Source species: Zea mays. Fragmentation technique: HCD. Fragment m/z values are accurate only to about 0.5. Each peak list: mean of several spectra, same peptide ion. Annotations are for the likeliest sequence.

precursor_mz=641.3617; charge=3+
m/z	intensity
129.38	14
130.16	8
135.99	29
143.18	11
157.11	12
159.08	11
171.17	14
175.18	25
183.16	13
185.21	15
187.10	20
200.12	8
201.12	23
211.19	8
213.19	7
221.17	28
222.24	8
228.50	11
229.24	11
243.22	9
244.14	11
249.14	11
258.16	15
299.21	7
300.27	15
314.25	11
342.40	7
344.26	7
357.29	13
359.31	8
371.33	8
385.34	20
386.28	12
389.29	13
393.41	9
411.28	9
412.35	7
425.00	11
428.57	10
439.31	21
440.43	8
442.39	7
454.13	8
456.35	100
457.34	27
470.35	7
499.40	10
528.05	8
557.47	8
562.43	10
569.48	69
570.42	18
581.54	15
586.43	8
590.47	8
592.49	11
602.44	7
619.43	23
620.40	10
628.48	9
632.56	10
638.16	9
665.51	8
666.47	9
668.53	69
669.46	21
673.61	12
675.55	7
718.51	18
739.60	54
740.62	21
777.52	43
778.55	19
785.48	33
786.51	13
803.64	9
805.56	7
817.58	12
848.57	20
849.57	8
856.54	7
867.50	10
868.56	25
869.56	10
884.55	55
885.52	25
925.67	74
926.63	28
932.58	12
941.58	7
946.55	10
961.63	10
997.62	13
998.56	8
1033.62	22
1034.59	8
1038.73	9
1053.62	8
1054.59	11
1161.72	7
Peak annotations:
- a2, 143.18
- b2, 171.17
- y1, 175.18
- b3, 299.21
- y3-NH3, 342.40
- y3, 359.31
- a4, 385.34
- b7++, 393.41
- y4-NH3, 439.31
- y4-NH3 13C, 440.43
- y4, 456.35
- y4 13C, 457.34
- b9++, 499.40
- b10++, 528.05
- y5, 569.48
- y5 13C, 570.42
- b11++, 592.49
- y6, 668.53
- y6 13C, 669.46
- y7, 739.60
- y7 13C, 740.62
- b7, 785.48
- b7 13C, 786.51
- a8, 856.54
- y8, 868.56
- y8 13C, 869.56
- b8, 884.55
- b8 13C, 885.52
- y9, 925.67
- y9 13C, 926.63
- b9, 997.62
- b9 13C, 998.56
- y10, 1038.73
- b10, 1054.59
Sequence: VAQNKDEVIGEAVIPLAR 99%
Molecular formula: C84H144N24O27; Share of listed intensity explained: 52%; Order not fixed by the main ion series: V1-A2, N4-E7, L16-A17